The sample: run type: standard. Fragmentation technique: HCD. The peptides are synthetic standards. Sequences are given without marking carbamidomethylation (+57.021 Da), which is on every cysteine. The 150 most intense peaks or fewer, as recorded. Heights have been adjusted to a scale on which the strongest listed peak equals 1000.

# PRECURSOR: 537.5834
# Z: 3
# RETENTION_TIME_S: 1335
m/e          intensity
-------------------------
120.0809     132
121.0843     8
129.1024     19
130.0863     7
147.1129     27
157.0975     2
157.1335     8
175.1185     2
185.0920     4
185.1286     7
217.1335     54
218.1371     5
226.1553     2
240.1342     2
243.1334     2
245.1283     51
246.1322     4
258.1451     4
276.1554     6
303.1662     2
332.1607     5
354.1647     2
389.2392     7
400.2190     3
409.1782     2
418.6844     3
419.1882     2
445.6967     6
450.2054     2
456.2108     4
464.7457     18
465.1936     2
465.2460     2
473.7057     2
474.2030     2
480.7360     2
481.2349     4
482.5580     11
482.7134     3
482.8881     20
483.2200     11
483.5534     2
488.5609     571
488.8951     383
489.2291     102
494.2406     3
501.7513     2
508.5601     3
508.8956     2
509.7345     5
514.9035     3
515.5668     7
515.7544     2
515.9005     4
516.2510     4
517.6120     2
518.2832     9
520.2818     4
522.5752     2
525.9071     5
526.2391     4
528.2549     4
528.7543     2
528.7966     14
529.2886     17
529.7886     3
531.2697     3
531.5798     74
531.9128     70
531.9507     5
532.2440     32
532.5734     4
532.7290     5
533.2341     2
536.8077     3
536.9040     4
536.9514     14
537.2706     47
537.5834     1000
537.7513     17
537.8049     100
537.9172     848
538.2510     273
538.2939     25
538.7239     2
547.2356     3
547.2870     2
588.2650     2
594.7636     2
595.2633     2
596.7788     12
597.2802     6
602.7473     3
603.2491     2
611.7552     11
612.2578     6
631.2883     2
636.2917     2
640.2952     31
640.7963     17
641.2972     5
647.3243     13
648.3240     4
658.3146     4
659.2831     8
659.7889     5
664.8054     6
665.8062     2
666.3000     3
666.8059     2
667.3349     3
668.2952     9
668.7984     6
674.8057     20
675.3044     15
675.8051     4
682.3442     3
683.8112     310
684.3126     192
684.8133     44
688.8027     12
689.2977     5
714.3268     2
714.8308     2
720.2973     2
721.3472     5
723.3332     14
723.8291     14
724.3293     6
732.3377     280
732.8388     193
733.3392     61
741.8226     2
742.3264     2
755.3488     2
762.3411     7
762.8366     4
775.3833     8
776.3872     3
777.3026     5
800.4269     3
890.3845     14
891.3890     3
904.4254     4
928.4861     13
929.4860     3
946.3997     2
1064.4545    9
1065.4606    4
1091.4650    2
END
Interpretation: FPSSKCEQEELEK (prob. 0.99)
Molecular formula: C68H107N17O26S | Intensity explained: 90%
Matched peaks: precursor+++ 537.5834; precursor+++ M+1 537.9172; y12+++ 488.5609; y12+++ M+1 488.8951; y11++ 683.8112; y12++ 732.3377; precursor+++ M+2 538.2510; y12++ M+1 732.8388; y11++ M+1 684.3126; imm F 120.0809; y12+++ M+2 489.2291; precursor-H2O+++ 531.5798; precursor-H2O+++ M+1 531.9128; y12++ M+2 733.3392; a2 217.1335; b2 245.1283; y11++ M+2 684.8133; precursor-H2O+++ M+2 532.2440; y10++ 640.2952; y1 147.1129; y11-H2O++ 674.8057; y1-H2O 129.1024; y10++ M+1 640.7963; y11-H2O++ M+1 675.3044; y12-H2O++ 723.3332; y12-H2O++ M+1 723.8291; y5 647.3243; y9++ 596.7788; b10++ 611.7552; y4 518.2832; b11++ 668.2952; y8 1064.4545; y6 775.3833; imm F M+1 121.0843; y3 389.2392; y1-NH3 130.0863; y12-H2O++ M+2 724.3293; b10++ M+1 612.2578; b11++ M+1 668.7984; y9++ M+1 597.2802; y2 276.1554; y8++ 532.7290; a2 M+1 218.1371; b3 332.1607; y10++ M+2 641.2972; y8 M+1 1065.4606; y2-H2O 258.1451; b2 M+1 246.1322; precursor-H2O+++ M+3 532.5734; y11-H2O++ M+2 675.8051; y11+++ 456.2108; int PS 185.0920; y7 904.4254; y5 M+1 648.3240; b9++ 547.2356; b7++ 418.6844; int PSSK 400.2190; y6 M+1 776.3872; b10-H2O++ 602.7473; b8++ 482.7134; b5 547.2870; y8++ M+1 533.2341; b7++ M+1 419.1882; b8-H2O++ 473.7057; int SSK 303.1662; b8-H2O++ M+1 474.2030; b6++ 354.1647; b10-H2O++ M+1 603.2491; y9-NH3++ 588.2650; int PS-CO 157.0975; int EL 243.1334; b8-H2O 946.3997; y10-H2O++ 631.2883